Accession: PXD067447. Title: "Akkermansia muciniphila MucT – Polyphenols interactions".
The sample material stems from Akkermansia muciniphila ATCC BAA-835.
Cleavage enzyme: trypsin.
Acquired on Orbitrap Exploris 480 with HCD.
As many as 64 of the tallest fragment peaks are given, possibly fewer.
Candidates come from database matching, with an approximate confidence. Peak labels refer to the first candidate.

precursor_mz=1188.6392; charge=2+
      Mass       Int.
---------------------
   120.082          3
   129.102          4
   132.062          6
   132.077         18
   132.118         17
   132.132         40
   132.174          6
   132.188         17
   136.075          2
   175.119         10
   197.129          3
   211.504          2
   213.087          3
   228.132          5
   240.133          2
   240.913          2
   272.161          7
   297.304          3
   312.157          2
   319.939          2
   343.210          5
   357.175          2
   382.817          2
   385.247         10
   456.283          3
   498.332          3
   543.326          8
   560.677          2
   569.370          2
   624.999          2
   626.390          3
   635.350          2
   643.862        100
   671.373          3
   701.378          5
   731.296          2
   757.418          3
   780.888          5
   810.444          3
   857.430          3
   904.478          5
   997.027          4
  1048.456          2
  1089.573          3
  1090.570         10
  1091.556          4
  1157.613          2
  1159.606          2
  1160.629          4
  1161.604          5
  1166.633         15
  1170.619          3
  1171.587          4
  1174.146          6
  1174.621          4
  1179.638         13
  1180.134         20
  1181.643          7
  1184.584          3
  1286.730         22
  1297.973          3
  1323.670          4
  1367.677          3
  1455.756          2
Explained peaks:
175.119 y(1)+
543.326 y(5)+
671.373 y(6)+
1286.730 y(12)+
643.862 y(12)++
701.378 y(13)++
810.444 y(15)++
272.161 b(3)+
385.247 b(4)+
498.332 b(5)+
569.370 b(6)+
626.390 b(7)+
757.418 b(8)+
904.478 b(9)+
1090.570 b(11)+
635.350 y(12)-NH3++
1455.756 y(14)-NH3+
1179.638 precursor-H2O++
1180.134 precursor-NH3++
120.082 imm F
Best candidate: SAILLAGMFADGTTTVRQPAVTR
Assignment confidence: 99%
Calculated mass: 2375.2631 Da; Matched intensity: 49%; Backbone bonds with an ion: 12 of 22; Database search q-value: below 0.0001; Protein match: 3-phosphoshikimate 1-carboxyvinyltransferase (aroA, B2UN97); Order not fixed by the main ion series: S1-I3, G12-R17, P19-T22